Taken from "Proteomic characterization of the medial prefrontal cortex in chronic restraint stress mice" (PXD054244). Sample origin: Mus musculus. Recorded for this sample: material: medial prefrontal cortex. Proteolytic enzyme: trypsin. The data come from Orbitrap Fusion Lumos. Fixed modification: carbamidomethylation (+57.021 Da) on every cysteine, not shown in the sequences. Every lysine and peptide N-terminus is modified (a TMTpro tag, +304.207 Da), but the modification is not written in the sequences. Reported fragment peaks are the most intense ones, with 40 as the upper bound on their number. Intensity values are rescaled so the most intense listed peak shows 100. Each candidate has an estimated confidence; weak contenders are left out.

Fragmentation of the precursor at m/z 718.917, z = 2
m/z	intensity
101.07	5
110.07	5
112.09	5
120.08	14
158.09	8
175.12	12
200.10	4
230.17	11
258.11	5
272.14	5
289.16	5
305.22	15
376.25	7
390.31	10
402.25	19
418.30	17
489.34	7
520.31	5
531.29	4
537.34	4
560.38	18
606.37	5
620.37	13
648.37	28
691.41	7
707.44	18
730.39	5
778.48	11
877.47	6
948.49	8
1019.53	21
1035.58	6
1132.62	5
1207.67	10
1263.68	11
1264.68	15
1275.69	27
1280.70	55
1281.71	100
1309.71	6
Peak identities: 175.12 y1 +R, 289.16 y3 +GG, 402.25 y4 +L, 531.29 y5 +E, 730.39 y7 +AQ, 877.47 y8 +F, 948.49 y9 +A, 1019.53 y10 +A, 418.30 b1 +L, 489.34 b2 +A, 560.38 b3 +A, 707.44 b4 +F, 778.48 b5 +A, 1035.58 b7 +QE, 158.09 y1-NH3, 272.14 y3-NH3, 390.31 a1, 101.07 immonium Q, 112.09 immonium R-NH3, 120.08 immonium F, 305.22 cleaved tag
Peptide call: LAAFAQELGGR - 99%
Molecular formula: C58[13C]7H106N16[15N]2O18
From protein: Vacuolar protein sorting-associated protein 51 homolog (Vps51, Q3UVL4)
Taxon: Mus musculus
Observed mass: 1435.819 Da
Order not shown by the fragments: none